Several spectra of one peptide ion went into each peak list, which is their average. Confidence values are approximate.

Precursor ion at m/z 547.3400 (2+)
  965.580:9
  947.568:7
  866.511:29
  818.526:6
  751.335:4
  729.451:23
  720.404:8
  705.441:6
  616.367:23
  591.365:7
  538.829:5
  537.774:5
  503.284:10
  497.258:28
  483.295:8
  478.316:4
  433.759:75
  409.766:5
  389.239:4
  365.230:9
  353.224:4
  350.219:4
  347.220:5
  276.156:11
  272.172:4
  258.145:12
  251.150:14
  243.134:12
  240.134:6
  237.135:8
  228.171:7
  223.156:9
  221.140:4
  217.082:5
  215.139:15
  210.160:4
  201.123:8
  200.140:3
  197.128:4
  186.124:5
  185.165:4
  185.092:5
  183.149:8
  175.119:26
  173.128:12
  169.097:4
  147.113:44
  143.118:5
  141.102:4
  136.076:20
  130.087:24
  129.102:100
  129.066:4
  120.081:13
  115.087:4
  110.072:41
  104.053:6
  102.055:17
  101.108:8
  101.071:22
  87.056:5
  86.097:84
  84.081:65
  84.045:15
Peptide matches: {"KVHIINLEK": 0.99}
Elemental formula: C50H88N14O13 | Calculated monoisotopic mass: 1092.6655 Da | Explained intensity: 76% | Protein: Small ribosomal subunit protein uS2 (rpsB, P0A7V0) | Protein positions: 37-45
Explained peaks: 147.113 y1, 276.156 y2, 389.239 y3, 503.284 y4, 616.367 y5, 729.451 y6, 866.511 y7, 433.759 y7++, 965.580 y8, 483.295 y8++, 228.171 b2, 365.230 b3, 478.316 b4, 705.441 b6, 353.224 b6++, 818.526 b7, 409.766 b7++, 947.568 b8, 129.102 y1-H2O, 130.087 y1-NH3, 258.145 y2-H2O, 210.160 b2-H2O, 347.220 b3-H2O, 101.108 a1, 538.829 precursor-NH3++, 215.139 internal LE-CO, 223.156 internal HI-CO, 237.135 internal VH, 243.134 internal LE, 251.150 internal HI, 350.219 internal VHI, 84.045 immonium E-H2O, 84.081 immonium K-NH3, 86.097 immonium L/I, 87.056 immonium N, 102.055 immonium E, 110.072 immonium H

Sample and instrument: Species sampled: Escherichia coli. Fragmentation method: HCD.